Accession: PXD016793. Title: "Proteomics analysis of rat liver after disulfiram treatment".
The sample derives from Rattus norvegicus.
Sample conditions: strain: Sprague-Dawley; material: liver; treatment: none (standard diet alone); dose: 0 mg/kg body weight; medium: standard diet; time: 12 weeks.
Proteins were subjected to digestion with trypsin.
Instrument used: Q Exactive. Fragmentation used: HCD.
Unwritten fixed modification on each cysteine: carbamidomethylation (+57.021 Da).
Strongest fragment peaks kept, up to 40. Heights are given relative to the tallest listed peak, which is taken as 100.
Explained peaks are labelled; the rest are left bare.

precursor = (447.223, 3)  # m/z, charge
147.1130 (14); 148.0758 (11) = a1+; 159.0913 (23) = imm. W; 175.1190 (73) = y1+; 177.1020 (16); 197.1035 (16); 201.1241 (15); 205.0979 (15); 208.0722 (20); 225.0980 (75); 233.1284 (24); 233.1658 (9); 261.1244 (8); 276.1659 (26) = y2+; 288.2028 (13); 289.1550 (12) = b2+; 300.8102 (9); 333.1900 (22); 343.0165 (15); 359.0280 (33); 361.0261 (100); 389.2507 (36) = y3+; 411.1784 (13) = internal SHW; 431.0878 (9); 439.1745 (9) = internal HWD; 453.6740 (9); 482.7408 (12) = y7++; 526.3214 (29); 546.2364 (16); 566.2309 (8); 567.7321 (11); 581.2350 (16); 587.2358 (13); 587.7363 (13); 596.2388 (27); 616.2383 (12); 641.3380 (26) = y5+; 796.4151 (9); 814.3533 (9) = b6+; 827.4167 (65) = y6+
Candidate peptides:
  [+27.9949]-FLSHWDHITR: 75%
  FLS[+27.9949]HWDHITR: 10%
Protein match: Enoyl-CoA hydratase, mitochondrial (Echs1, P14604) | Residues: 116-125 | Species: Rattus norvegicus